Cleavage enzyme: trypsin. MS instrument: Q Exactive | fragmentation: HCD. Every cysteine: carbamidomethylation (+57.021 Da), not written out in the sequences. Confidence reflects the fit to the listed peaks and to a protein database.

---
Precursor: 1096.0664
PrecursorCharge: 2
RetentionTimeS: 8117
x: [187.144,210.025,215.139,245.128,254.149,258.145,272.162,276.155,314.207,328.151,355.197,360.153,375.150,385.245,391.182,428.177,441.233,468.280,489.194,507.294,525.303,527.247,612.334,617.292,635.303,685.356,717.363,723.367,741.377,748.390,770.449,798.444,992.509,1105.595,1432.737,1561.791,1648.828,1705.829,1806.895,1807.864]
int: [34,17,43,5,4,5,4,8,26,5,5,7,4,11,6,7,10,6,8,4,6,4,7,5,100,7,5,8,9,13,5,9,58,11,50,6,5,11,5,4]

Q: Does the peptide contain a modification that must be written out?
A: No, nothing to report.

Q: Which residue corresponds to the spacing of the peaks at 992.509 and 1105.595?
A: The peaks are 113.086 apart, matching leucine or isoleucine (L/I) with residue mass 113.084.

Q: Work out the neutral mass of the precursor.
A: First m/z − 1.00728, then × 2: 2190.118 Da.

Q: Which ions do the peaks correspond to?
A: 276.155 -> y2 +EK; 391.182 -> y3 +D; 635.303 -> y5 +PF; 748.390 -> y6 +L; 992.509 -> y8 +PF; 1105.595 -> y9 +L; 1432.737 -> y12 +PTE; 1561.791 -> y13 +E; 1705.829 -> y15 +GS; 1806.895 -> y16 +T; 215.139 -> b2 +TI; 314.207 -> b3 +V; 385.245 -> b4 +A; 258.145 -> y2-H2O; 617.292 -> y5-H2O; 468.280 -> b5-H2O; 525.303 -> b6-H2O; 612.334 -> b7-H2O; 741.377 -> b8-H2O; 187.144 -> a2; 245.128 -> int PF; 254.149 -> int VAT-H2O; 272.162 -> int VAT; 328.151 -> int EPT; 360.153 -> int PFD; 375.150 -> int TGSE; 441.233 -> int PTEL; 685.356 -> int PTELPF; 717.363 -> int PFLPFD

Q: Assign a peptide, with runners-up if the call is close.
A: TIVATGSEPTELPFLPFDEK (high, 99%)